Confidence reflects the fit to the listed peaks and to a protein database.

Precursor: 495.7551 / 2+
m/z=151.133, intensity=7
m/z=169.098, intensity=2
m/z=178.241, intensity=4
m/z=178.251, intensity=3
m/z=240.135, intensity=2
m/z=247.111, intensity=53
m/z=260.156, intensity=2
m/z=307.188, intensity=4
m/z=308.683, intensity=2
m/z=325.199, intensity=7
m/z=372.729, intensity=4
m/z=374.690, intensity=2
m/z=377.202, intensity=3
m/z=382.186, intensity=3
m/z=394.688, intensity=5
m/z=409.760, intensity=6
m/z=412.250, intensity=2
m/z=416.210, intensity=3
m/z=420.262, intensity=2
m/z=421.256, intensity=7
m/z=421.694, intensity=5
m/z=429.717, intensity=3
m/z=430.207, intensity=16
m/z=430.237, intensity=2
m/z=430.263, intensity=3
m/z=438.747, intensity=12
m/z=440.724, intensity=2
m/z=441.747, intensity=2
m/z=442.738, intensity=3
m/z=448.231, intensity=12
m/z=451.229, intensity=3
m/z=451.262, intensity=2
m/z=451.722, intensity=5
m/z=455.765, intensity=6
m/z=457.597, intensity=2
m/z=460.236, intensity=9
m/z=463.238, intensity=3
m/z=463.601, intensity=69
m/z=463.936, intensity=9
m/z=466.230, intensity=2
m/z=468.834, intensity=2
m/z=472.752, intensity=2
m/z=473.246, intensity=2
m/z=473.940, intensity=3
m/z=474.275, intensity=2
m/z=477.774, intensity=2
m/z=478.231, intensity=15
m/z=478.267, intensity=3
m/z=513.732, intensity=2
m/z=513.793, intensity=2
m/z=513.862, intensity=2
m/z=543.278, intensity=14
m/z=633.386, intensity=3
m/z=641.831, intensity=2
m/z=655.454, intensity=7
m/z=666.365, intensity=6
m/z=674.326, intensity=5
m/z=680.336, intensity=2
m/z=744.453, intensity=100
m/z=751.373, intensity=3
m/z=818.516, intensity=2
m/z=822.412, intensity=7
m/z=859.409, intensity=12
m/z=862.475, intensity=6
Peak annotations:
b9++: 430.21
y5: 543.28
b9: 859.41
b5: 448.23
y9++: 460.24
y8: 822.41
b7: 674.33
b9-NH3++: 421.69
y9-NH3++: 451.72
y9-H2O++: 451.23
y7: 751.37
y6: 680.34
b3: 240.14
b2: 169.10
Best hit: APAAHPEGQL (very strong)
Formula: C43H67N13O14 | Monoisotopic mass: 989.4930 Da | Precursor mass error: +2.6 ppm | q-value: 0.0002 | Protein: Nucleobindin-1 (NUCB1, Q02818) | Position in protein: 411-420 | Stretches of unproven order: P6-E7, G8-Q9

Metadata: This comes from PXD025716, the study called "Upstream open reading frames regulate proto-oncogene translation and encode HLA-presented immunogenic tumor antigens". Source organism: Homo sapiens. Experimental condition: material: CD34-enriched hematopoietic progenitor cells from mobilized blood; clinical group: benign (no hematological malignancy); extract: HLA class I peptides (W6/32 immunoaffinity); method: nano-LC-MS/MS, Orbitrap Fusion Lumos, CID, positive. No protease was added before measurement. For these spectra the fragmentation method was CID.